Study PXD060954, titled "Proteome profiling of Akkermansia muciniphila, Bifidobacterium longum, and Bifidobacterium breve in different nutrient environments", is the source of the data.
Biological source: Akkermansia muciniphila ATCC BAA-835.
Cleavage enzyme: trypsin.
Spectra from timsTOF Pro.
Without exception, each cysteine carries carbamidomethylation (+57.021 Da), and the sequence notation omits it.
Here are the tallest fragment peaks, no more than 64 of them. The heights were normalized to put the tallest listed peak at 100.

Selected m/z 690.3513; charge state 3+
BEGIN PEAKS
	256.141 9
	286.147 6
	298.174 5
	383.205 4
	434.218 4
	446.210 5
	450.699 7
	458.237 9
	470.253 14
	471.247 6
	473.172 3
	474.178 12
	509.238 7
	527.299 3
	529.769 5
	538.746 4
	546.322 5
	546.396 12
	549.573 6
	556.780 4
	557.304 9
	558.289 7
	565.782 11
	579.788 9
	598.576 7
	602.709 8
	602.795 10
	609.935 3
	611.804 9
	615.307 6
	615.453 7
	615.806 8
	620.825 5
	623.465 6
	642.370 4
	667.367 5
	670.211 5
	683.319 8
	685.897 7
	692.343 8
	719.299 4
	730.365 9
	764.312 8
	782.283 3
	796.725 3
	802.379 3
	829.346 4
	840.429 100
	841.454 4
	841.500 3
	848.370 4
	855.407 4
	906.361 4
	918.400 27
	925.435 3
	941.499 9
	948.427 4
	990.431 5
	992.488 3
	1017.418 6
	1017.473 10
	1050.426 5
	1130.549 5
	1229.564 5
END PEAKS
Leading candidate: KDDGCLGTAVIVPWVPEGR
Confidence: 90%
Modified residues: only the fixed ones; Formula: C91H145N25O28S; Precursor mass error: -4.4 ppm; Backbone bonds with an ion: 6 of 18; From protein: Glycosyl hydrolase family 88 (Amuc_0863, B2UQG1); Position in protein: 666-684; Measured neutral mass: 2068.032 Da; Residues whose order the peaks leave open: K1-A9, P13-W14, P16-R19
Ion assignments:
b9-H2O²⁺	450.70
y4	458.24
y8²⁺	470.25
b10²⁺	509.24
b11-H2O²⁺	556.78
y5	557.30
b11²⁺	565.78
b12²⁺	615.31
b12²⁺ iso1	615.81
b8-H2O	829.35
y7	840.43
b9	918.40
b10	1017.47
b11	1130.55